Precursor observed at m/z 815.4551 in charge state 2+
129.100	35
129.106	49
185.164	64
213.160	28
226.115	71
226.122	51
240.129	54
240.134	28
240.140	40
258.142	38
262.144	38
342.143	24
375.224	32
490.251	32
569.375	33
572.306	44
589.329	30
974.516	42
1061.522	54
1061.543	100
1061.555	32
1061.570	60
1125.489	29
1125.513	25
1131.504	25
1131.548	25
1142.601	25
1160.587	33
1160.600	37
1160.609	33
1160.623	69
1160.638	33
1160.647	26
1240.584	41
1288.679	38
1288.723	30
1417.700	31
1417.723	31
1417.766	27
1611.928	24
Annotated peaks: 1061.54 y10 | 185.16 a2 | 572.31 y11-NH3²⁺ | 974.52 y9 | 262.14 y2 | 569.38 b5 | 1160.61 y11 | 375.22 y3 | 490.25 y4 | 1288.72 y12 | 589.33 y5 | 213.16 b2 | 1417.77 y13 | 1142.60 y11-H2O
Rank 1: IVEKVSGSQIVDIDK
Confidence: almost certain, 99%
Not ruled out: none found
Formula: C71H124N18O25
Precursor error: -1.8 ppm
Matched intensity: 36%
Bonds covered: 9 of 14
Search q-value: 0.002
Protein: Gamma-aminobutyric acid receptor-associated protein-like 2 (GABARAPL2, P60520)
Position in protein: 32-46
Protein's organism: Homo sapiens
Neutral mass: 1628.896 Da
Residues the ladder does not order: I1-V2, G7-I10, D14-K15

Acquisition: Sample species: Homo sapiens. Conditions of this sample: run type: fraction series; strain: IHW09043; material: HLA-homozygous B lymphoblastoid cells; medium: RPMI with 15% fetal bovine serum and sodium pyruvate; extract: HLA-DQ-bound peptides (SPVL3 antibody affinity eluate); fraction: RP-HPLC fraction 19. The peptides were not produced by a protease digestion step. For these measurements the instrument was TripleTOF 5600.